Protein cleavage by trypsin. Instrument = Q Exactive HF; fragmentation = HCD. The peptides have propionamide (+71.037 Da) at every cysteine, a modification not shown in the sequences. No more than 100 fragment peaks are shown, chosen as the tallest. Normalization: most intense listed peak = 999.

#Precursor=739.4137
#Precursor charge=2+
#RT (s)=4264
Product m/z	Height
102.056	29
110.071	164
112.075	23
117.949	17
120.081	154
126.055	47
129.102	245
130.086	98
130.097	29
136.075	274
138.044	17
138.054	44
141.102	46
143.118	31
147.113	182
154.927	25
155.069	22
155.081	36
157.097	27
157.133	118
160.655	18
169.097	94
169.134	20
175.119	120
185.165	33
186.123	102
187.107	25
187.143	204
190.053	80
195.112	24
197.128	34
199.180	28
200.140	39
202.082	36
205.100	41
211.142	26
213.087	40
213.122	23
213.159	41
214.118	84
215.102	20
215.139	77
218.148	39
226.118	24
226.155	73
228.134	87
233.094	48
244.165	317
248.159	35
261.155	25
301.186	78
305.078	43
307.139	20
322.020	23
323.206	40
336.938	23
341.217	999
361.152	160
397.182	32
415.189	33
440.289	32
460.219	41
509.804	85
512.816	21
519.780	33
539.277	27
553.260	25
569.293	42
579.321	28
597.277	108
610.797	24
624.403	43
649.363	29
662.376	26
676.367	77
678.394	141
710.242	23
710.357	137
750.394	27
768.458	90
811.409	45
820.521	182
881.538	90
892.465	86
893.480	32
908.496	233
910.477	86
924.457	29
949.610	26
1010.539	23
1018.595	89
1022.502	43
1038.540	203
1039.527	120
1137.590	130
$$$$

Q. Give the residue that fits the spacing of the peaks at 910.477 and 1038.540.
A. Observed difference: 128.063. Matching residue: glutamine (Q). Residue mass: 128.059.

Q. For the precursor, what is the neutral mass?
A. 1476.813 Da, where the mass equals 2 times (m/z − 1.00728).

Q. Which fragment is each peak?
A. y1 (147.113), y2 (244.165), y3 (341.217), y4 (440.289), y7 (768.458), y8 (881.538), y9 (1018.595), y9(2+) (509.804), b2 (233.094), b3 (361.152), b4 (460.219), b5 (597.277), b6 (710.357), b7 (811.409), b8 (910.477), b9 (1038.540), b9(2+) (519.780), b10 (1137.590), y1-H2O (129.102), y1-NH3 (130.086), y2-H2O (226.155), y3-H2O (323.206), b8-H2O (892.465), a2 (205.100), a9 (1010.539), int(VP-CO) (169.134), int(LT-CO) (187.143), int(PP) (195.112), int(VP) (197.128), int(QV-CO) (200.140), int(LT) (215.139), int(QV) (228.134), imm H (110.071)

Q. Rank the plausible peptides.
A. TMQVHLTVQVPPK
Posterior probability: 99%

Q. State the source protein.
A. Neuronal growth regulator 1 (NEGR1, Q7Z3B1), residues 128 to 140.